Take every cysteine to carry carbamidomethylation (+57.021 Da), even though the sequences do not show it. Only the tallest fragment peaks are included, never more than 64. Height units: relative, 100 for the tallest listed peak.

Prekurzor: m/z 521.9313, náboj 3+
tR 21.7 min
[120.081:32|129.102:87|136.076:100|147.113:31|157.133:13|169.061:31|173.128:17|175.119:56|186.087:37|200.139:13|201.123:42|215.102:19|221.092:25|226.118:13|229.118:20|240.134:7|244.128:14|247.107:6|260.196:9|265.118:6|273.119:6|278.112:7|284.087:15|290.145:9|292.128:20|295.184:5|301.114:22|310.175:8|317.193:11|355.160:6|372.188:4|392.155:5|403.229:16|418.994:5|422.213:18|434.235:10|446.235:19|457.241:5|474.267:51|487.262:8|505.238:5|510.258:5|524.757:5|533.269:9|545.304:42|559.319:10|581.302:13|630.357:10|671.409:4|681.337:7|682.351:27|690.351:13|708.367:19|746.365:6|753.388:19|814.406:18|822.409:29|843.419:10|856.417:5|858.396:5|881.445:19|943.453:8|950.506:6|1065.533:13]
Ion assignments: y1 175.119, y2 290.145, y3 403.229, y4 474.267, y5 545.304, y6 708.367, y7 822.409, y8 950.506, y9 1065.533, y9++ 533.269, b2 186.087, b3 301.114, b8 856.417, y4-NH3 457.241, y6-H2O 690.351, y9-NH3++ 524.757, y12-NH3++ 681.337, b2-NH3 169.061, b3-NH3 284.087, a3 273.119, internal ID-CO 201.123, internal DV 215.102, internal ID 229.118, internal DK 244.128, internal NY 278.112, Imm-Y 136.076
Candidate: GQDVVDKNYAAIDR
Probability correct: 99%
Modified residues: none
Theoretical neutral mass: 1562.7689 Da
Bonds covered: 11 of 13
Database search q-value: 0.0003
Order taken from the database: G1-Q2
Probably co-isolated: YGAATFTSAR [z=2] - b2 221.092, b3 292.128, y4 434.235, y5 581.302, y6 682.351, y7 753.388, y9 881.445

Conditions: Digestion was done with trypsin. Acquisition instrument: Q Exactive HF.